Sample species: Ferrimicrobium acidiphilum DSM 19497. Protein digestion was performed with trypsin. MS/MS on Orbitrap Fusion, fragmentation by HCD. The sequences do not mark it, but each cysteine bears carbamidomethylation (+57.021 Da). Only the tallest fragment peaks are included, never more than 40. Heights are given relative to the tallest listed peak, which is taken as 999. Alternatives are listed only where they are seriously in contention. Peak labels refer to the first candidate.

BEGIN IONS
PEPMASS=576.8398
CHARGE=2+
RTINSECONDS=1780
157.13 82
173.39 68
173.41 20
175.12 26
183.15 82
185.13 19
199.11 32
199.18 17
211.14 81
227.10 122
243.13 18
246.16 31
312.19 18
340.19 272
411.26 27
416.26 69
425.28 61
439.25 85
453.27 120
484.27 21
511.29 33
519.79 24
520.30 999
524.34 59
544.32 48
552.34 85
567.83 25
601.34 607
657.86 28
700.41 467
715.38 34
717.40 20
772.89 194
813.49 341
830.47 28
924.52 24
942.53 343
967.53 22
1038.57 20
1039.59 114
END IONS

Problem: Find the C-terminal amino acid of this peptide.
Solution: Arginine, written R.

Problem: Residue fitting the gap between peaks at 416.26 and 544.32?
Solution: That is a gap of 128.06, so it matches glutamine (Q) (residue mass 128.06).

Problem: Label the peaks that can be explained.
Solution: y1 +R 175.12; y2 +A 246.16; y4 +GI 416.26; y5 +Q 544.32; y6 +G 601.34; y7 +V 700.41; y8 +L 813.49; y9 +E 942.53; y10 +P 1039.59; y10++ 520.30; b2 +LP 211.14; b3 +E 340.19; b4 +L 453.27; b5 +V 552.34; y9-H2O 924.52; y10-H2O++ 511.29; a2 183.15; a3 312.19; a4 425.28; a5 524.34; prec-H2O++ 567.83; internal-IA-CO 157.13; internal-IA 185.13; internal-PE-CO 199.11; internal-PE 227.10; internal-EL 243.13; internal-PELV 439.25

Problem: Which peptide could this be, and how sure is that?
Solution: LPELVGQGIAR (near certain)